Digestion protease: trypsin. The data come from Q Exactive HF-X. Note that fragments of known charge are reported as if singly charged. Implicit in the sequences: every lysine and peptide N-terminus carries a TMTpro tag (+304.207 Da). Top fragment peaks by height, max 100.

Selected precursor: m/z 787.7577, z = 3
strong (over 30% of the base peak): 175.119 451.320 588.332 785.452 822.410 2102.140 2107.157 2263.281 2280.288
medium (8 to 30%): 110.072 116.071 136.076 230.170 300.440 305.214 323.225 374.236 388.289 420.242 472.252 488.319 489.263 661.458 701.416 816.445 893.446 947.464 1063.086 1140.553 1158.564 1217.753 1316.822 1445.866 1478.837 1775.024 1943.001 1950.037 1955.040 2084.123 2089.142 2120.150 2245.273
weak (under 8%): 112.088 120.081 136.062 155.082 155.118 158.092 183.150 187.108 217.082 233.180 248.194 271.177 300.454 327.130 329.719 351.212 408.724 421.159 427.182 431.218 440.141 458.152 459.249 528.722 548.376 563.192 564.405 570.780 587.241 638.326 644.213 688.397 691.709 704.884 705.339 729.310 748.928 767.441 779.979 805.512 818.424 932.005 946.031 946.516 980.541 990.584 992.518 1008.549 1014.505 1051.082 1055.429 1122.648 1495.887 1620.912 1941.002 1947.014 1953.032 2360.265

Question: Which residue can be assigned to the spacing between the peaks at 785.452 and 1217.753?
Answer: The gap comes to 432.301. The residue that fits is lysine (K) with a TMTpro tag, residue mass 432.302.

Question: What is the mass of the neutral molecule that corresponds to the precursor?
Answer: 2360.251 Da. Working: subtract the proton mass 1.00728 from the m/z, then multiply by 3.

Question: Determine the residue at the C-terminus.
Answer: Arginine (R)

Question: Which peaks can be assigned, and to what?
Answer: {"y1 +R": 175.119, "y4 +SLL": 488.319, "y6 +AE": 688.397, "y7 +P": 785.452, "y8 +K": 1217.753, "y9 +V": 1316.822, "y10 +E": 1445.866, "y11^2 +L": 779.979, "y13 +SE": 1775.024, "b2 +S(+79.97)D": 587.241, "y1-NH3": 158.092, "y2-NH3": 271.177, "y7-H2O": 767.441, "b2-H3PO4": 489.263, "b4-H3PO4": 705.339, "b5-H3PO4": 818.424, "b6-H3PO4": 947.464, "b8-H3PO4": 1478.837, "b12-H3PO4^2": 932.005, "immonium R-NH3": 112.088, "cleaved tag": 305.214}

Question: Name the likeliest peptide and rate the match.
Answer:
1. S(+79.97)DSELEVKPAESLLR | confident

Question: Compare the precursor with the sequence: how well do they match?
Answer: The m/z calculates to 787.7568, so the error is +1.2 ppm.